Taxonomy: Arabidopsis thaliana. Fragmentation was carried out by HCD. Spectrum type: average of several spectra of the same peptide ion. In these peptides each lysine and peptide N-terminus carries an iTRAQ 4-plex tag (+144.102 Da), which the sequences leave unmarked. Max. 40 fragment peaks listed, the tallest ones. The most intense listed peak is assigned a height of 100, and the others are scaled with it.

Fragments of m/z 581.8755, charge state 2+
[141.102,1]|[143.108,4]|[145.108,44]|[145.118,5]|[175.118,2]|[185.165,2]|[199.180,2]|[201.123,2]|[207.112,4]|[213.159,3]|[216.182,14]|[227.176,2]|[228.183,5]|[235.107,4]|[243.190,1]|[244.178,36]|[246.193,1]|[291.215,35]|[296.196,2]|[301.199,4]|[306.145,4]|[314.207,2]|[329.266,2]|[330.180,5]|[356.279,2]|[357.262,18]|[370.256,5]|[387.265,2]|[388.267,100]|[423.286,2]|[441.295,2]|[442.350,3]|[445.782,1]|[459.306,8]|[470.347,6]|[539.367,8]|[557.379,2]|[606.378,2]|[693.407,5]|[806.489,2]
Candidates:
1. VILSFAPK (0.99)
Elemental formula: C51[13C]6H95N11[15N]2O12; Explained intensity: 89%; Species: Arabidopsis thaliana; Order taken from the database: none
Interpreted peaks: 145.108 intact tag; 199.180 internal IL-CO; 201.123 internal LS; 207.112 internal SF-CO; 216.182 a1; 227.176 internal IL; 235.107 internal SF; 244.178 b1; 291.215 y1; 296.196 internal ILS-H2O; 306.145 internal SFA; 314.207 internal ILS; 329.266 a2; 357.262 b2; 370.256 y2-H2O; 388.267 y2; 441.295 y3-H2O; 442.350 a3; 459.306 y3; 470.347 b3; 539.367 b4-H2O; 557.379 b4; 606.378 y4; 693.407 y5; 806.489 y6